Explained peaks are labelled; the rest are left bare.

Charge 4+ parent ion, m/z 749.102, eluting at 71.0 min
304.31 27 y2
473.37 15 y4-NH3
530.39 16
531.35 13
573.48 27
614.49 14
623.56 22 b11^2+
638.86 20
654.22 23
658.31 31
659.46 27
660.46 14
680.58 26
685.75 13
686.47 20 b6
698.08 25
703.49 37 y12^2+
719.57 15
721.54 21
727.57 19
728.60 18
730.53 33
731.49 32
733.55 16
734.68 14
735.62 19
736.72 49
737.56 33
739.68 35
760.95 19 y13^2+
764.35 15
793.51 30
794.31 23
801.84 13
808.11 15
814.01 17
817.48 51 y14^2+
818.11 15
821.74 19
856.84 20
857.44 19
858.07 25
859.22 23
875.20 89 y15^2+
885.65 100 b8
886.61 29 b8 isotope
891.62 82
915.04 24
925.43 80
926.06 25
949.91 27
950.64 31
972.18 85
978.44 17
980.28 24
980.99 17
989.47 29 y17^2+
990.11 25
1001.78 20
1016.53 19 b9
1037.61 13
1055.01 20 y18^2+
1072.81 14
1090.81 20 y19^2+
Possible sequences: {"KLESDIQAMQTDLDEMNNEVKAADER": 0.90}
Monoisotopic mass: 2992.3754 Da
Intensity explained: 28%
Bond coverage: 9 of 25
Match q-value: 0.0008
Observed mass: 2992.379 Da
Order not shown by the fragments: K1-I6, Q10-T11, E15-D24, E25-R26

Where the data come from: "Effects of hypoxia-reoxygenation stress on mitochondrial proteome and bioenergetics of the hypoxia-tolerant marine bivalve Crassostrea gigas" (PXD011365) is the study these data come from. This one is from Magallana gigas. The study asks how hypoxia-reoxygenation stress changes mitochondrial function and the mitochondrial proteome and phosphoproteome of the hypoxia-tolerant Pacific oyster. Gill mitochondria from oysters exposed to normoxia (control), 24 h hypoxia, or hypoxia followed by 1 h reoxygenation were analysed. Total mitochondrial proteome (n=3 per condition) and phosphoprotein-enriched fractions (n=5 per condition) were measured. Sample details: material: gill mitochondria. enzyme=trypsin. Method used for fragmentation: CID. MS2 resolution: low (0.5 m/z tolerance).